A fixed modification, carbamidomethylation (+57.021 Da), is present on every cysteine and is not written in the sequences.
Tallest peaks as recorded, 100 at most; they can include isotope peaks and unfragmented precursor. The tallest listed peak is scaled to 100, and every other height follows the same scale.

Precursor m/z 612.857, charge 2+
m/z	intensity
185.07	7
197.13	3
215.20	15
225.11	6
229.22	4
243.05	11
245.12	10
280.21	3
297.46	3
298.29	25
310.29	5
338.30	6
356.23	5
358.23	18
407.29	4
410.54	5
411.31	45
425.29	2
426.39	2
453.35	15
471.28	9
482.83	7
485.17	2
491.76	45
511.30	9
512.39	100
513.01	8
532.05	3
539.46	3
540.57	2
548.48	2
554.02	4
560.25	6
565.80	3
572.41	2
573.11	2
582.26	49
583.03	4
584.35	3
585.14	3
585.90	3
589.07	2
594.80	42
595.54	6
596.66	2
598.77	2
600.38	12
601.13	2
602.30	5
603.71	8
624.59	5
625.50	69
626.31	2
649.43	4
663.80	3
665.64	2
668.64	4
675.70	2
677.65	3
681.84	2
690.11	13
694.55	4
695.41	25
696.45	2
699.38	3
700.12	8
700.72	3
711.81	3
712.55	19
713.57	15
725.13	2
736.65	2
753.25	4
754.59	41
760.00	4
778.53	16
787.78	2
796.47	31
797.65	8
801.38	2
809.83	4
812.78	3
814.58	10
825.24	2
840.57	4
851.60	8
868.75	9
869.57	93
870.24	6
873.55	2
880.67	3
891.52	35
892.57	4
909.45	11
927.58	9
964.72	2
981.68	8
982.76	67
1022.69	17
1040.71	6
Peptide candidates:
1) EIIDELTLLR(+10) (0.99)
Modifications: a heavy SILAC label on R10
Chemical formula: C48[13C]6H95N9[15N]4O18
Calculated monoisotopic mass: 1223.7001 Da
Matched intensity: 63%
Protein: Putative phosphoesterase NWMN_0885 (NWMN_0885, A6QFM5)
Residues: 143-152
Species: Staphylococcus aureus
Precursor neutral mass: 1223.699 Da
Order taken from the database: E1-I2
Peaks accounted for:
215.20: a2
225.11: b2-18
298.29: y2
338.30: b3-18
356.23: b3
411.31: y3
453.35: b4-18
471.28: b4
491.76: y8^2+
512.39: y4
572.41: a5
582.26: b5-18
600.38: b5
625.50: y5
626.31: y5 isotope
695.41: b6-18
754.59: y6
796.47: b7-18
797.65: b7-18 isotope
814.58: b7
851.60: y7-18
869.57: y7
927.58: b8
964.72: y8-18
982.76: y8
1022.69: b9-18
1040.71: b9

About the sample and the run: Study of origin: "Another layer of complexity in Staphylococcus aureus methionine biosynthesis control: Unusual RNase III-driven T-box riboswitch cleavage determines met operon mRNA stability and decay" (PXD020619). The sample was taken from Staphylococcus aureus subsp. aureus str. Newman. Protein cleavage by trypsin. The method of fragmentation was CID. Low-resolution MS/MS; allow 0.5 m/z on fragment masses.